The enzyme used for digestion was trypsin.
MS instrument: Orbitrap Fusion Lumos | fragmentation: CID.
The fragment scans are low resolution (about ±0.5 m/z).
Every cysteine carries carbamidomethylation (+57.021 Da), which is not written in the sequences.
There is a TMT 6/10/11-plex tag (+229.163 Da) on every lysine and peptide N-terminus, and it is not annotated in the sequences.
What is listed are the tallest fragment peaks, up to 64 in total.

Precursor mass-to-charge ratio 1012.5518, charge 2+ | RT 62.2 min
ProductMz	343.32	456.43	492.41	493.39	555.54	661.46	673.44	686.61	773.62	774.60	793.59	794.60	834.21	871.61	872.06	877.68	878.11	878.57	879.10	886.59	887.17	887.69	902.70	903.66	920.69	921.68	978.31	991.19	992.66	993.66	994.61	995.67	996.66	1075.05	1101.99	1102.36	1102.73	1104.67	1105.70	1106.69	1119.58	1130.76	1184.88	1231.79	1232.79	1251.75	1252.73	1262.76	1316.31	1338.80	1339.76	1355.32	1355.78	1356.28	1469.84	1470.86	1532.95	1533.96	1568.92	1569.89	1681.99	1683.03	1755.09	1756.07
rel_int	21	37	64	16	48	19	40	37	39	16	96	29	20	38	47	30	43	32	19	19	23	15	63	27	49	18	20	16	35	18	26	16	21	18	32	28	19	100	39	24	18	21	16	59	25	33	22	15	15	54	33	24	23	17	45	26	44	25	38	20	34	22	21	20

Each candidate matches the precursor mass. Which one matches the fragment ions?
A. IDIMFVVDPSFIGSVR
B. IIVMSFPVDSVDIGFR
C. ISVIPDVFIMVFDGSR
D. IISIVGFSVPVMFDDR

Option B, IIVMSFPVDSVDIGFR. Matched b and y ions per candidate: 3 for A, 16 for B, 2 for C and 6 for D.

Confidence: secure, 99%
Peak assignments: {"343.32": "b1", "456.43": "b2", "492.41": "y4", "493.39": "y4+i", "555.54": "b3", "686.61": "b4", "773.62": "b5", "774.60": "b5+i", "793.59": "y7", "794.60": "y7+i", "902.70": "b6-H2O", "903.66": "b6-H2O+i", "920.69": "b6", "921.68": "b6+i", "1104.67": "y10", "1105.70": "y10+i", "1231.79": "b9", "1232.79": "b9+i", "1251.75": "y11", "1252.73": "y11+i", "1338.80": "y12", "1339.76": "y12+i", "1469.84": "y13", "1470.86": "y13+i", "1532.95": "b12", "1533.96": "b12+i", "1568.92": "y14", "1569.89": "y14+i", "1681.99": "y15", "1683.03": "y15+i"}